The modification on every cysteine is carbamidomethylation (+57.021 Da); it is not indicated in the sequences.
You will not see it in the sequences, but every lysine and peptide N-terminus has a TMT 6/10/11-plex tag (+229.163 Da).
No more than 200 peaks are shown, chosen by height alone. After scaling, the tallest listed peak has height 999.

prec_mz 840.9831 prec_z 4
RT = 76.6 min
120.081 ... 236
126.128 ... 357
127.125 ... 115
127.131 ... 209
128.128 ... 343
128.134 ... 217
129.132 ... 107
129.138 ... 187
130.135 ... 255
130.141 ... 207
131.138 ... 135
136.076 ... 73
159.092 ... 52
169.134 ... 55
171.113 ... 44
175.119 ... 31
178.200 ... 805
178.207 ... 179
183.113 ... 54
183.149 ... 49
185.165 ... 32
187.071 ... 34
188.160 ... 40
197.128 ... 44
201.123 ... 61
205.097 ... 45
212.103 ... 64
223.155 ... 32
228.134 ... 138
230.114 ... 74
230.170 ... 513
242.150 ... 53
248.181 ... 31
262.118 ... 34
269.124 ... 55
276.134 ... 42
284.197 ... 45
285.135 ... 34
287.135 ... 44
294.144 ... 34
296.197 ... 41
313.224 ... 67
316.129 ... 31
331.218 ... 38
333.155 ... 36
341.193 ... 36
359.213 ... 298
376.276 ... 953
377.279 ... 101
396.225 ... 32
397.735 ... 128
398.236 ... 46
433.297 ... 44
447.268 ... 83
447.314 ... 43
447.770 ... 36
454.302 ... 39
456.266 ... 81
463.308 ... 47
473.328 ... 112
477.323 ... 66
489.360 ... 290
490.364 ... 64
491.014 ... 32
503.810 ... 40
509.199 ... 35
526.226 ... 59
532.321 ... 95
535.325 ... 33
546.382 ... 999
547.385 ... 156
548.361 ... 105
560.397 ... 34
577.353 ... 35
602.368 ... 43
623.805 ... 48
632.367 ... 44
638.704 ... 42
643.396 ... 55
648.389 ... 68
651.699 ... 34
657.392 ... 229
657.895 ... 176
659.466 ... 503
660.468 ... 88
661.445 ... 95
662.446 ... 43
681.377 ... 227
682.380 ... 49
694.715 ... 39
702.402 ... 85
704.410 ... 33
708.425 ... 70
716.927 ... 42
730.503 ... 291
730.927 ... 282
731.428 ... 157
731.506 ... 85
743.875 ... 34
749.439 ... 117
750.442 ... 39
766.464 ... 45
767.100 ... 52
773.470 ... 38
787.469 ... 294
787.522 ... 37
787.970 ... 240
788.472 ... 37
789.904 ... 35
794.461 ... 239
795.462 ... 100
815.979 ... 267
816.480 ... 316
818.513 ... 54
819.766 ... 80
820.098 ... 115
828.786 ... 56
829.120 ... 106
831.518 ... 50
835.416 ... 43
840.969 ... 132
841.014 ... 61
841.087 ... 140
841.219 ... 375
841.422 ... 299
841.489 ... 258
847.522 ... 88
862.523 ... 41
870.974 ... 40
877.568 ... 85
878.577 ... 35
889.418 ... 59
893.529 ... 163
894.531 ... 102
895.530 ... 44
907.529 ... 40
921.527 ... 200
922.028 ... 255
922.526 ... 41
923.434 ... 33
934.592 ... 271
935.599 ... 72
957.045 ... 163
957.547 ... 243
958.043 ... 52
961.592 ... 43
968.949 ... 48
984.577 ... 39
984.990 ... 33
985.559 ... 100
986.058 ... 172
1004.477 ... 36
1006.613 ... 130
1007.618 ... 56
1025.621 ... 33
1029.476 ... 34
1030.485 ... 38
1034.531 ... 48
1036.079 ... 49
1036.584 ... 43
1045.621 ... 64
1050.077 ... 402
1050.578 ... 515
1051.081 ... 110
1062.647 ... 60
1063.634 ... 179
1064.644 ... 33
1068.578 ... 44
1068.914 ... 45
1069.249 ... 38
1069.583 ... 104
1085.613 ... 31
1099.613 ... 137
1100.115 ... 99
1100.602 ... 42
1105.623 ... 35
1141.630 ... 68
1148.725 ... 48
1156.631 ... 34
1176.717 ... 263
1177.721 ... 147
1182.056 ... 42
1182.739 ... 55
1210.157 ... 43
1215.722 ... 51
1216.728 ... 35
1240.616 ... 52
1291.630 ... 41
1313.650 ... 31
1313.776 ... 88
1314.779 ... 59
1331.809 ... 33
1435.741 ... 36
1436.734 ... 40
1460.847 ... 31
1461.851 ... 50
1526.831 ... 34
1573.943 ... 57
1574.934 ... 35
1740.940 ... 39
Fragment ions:
376.276 → y1 +K
489.360 → y2 +I
546.382 → y3 +G
659.466 → y4 +L
730.503 → y5 +A
877.568 → y6 +F
934.592 → y7 +G
1062.647 → y8 +Q
359.213 → b1 +E
456.266 → b2 +P
681.377 → b4 +PQ
794.461 → b5 +L
893.529 → b6 +V
1006.613 → b7 +L
1063.634 → b8 +G
1176.717 → b9 +L
1313.776 → b10 +H
657.392 → b10^2+
1460.847 → b11 +F
730.927 → b11^2+
1573.943 → b12 +L
787.469 → b12^2+
815.979 → b13^2+ +G
921.527 → b15^2+ +PN
957.045 → b16^2+ +A
985.559 → b17^2+ +G
1050.077 → b18^2+ +E
1099.613 → b19^2+ +V
1045.621 → b8-18
648.389 → b10-18^2+
1141.630 → b20-17^2+
331.218 → a1
766.464 → a5
1148.725 → a9
171.113 → int LG
183.113 → int VT-18
187.071 → int GE
201.123 → int VT
205.097 → int GF
212.103 → int PN
230.114 → int TQ
242.150 → int QL
269.124 → int GPN
276.134 → int GFA
284.197 → int LGL
285.135 → int HF
287.135 → int TQG
333.155 → int QGF
454.302 → int QLVL
535.325 → int PPQLV
120.081 → F immonium
230.170 → whole tag
126.128 → reporter
127.125 → reporter
127.131 → reporter
128.128 → reporter
128.134 → reporter
129.132 → reporter
129.138 → reporter
130.135 → reporter
130.141 → reporter
131.138 → reporter
377.279 → y1 M+1
490.364 → y2 M+1
547.385 → y3 M+1
657.895 → b10^2+ M+1
660.468 → y4 M+1
682.380 → b4 M+1
731.428 → b11^2+ M+1
731.506 → y5 M+1
787.970 → b12^2+ M+1
788.472 → b12^2+ M+2
795.462 → b5 M+1
816.480 → b13^2+ M+1
878.577 → y6 M+1
894.531 → b6 M+1
895.530 → b6 M+2
922.028 → b15^2+ M+1
922.526 → b15^2+ M+2
935.599 → y7 M+1
957.547 → b16^2+ M+1
958.043 → b16^2+ M+2
986.058 → b17^2+ M+1
1007.618 → b7 M+1
1050.578 → b18^2+ M+1
1051.081 → b18^2+ M+2
1064.644 → b8 M+1
1100.115 → b19^2+ M+1
1177.721 → b9 M+1
1314.779 → b10 M+1
1461.851 → b11 M+1
1574.934 → b12 M+1
Suggested sequence: EPPQLVLGLHFLGPNAGEVTQGFALGIK
Estimated confidence: 0.99
Modified residues: only the fixed ones | Molecular formula: C151[13C]8H252N36[15N]2O41 | Explained intensity: 67% | Bond coverage: 25 of 27 | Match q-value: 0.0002 | Source protein: Thioredoxin reductase 2, mitochondrial (Txnrd2, Q9JLT4)

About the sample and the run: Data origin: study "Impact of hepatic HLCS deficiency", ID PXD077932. Species sampled: Mus musculus. Sample details: run type: fraction series; material: liver; genotype: Hlcs floxed; time: 24 h fasted; tmt mix: eGFP-injected control and iCre-injected Hlcs liver knockout; fraction: 12. Enzyme used for proteolysis: trypsin. Tandem mass spectra were obtained on Orbitrap Fusion Lumos by means of HCD fragmentation.